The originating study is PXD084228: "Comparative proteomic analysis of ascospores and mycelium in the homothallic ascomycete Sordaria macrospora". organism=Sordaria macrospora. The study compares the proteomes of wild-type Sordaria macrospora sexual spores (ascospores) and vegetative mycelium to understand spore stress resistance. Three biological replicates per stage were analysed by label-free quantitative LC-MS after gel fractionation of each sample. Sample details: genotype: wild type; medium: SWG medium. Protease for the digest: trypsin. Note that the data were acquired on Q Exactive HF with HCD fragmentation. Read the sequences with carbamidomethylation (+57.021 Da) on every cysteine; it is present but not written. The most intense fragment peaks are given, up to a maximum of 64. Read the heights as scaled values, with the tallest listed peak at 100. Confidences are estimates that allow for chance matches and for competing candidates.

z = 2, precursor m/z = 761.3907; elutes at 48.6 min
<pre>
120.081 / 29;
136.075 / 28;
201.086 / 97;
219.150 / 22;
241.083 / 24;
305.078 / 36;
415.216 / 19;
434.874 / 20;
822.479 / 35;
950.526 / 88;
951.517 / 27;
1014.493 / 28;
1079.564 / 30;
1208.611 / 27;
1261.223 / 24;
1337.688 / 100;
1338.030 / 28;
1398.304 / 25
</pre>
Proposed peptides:
#1 EAIEEGAYVNLSVK, 90%
Calculated monoisotopic mass: 1520.7722 Da
Precursor error: -3.5 ppm
Intensity explained: 39%
Source protein: Phosphatidylglycerol/phosphatidylinositol transfer protein (SMACR_01756, A0A8S9A4E4)
Protein's organism: Sordaria macrospora
Observed mass: 1520.767 Da
Order not fixed by the main ion series: E1-A2, G6-K14
Peak annotations:
950.526: y9
1079.564: y10
1208.611: y11
201.086: b2
136.075: imm(Y)